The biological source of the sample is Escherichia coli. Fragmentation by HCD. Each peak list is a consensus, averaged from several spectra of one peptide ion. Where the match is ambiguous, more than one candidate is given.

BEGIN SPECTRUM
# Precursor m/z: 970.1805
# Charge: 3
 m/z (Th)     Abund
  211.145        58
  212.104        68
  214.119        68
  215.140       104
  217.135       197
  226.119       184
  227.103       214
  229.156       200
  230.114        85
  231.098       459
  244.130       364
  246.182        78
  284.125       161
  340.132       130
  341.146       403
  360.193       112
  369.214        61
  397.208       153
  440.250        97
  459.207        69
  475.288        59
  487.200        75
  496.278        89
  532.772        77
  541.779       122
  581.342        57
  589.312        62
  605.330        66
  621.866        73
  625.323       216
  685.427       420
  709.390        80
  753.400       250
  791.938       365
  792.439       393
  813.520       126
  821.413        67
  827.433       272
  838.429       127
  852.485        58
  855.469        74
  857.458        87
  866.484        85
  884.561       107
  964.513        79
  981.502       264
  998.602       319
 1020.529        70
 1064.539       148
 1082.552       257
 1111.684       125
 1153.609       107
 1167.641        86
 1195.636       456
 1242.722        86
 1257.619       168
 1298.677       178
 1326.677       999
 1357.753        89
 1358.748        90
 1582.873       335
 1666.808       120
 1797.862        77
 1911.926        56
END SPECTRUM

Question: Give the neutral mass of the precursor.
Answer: 2907.520 Da, obtained as 3 × (m/z − 1.00728).

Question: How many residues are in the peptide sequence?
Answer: The peptide is 27 residues long.

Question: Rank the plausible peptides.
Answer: E(-18.01)RLSLGDLDTLMPQDMINAKPISAAVK (prob. 0.99)

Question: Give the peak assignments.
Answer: 246.182 (y2) | 475.288 (y5) | 685.427 (y7) | 813.520 (y8) | 884.561 (y9) | 998.602 (y10) | 1111.684 (y11) | 1242.722 (y12) | 621.866 (y12 2+) | 1357.753 (y13) | 1582.873 (y15) | 791.938 (y15 2+) | 857.458 (y16 2+) | 581.342 (b5) | 866.484 (b8) | 981.502 (b9) | 1082.552 (b10) | 541.779 (b10 2+) | 1195.636 (b11) | 1326.677 (b12) | 1666.808 (b15) | 1797.862 (b16) | 229.156 (y2-NH3) | 226.119 (b4-NH3 2+) | 1064.539 (b10-H2O) | 532.772 (b10-H2O 2+) | 589.312 (b11-H2O 2+) | 1167.641 (a11) | 1298.677 (a12) | 211.145 (int PI) | 212.104 (int SAA-H2O) | 215.140 (int TL) | 230.114 (int SAA) | 341.146 (int PQD) | 369.214 (int PISA) | 440.250 (int PISAA) | 792.439 (y15 2+ iso1) | 1358.748 (y13 iso1)

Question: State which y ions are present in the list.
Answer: y2, y5, y7, y8, y9, y10, y11, y12, y13, y15 and y16.

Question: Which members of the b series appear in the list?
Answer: b5, b8, b9, b10, b11, b12, b15 and b16.

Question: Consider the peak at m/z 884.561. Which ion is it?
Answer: The signal at m/z 884.561 is annotated y9: the last 9 residues (AKPISAAVK), charge 1+.

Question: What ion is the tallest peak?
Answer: Identity of m/z 1326.677: b12 - the first 12 residues (ERLSLGDLDTLM), charge 1+.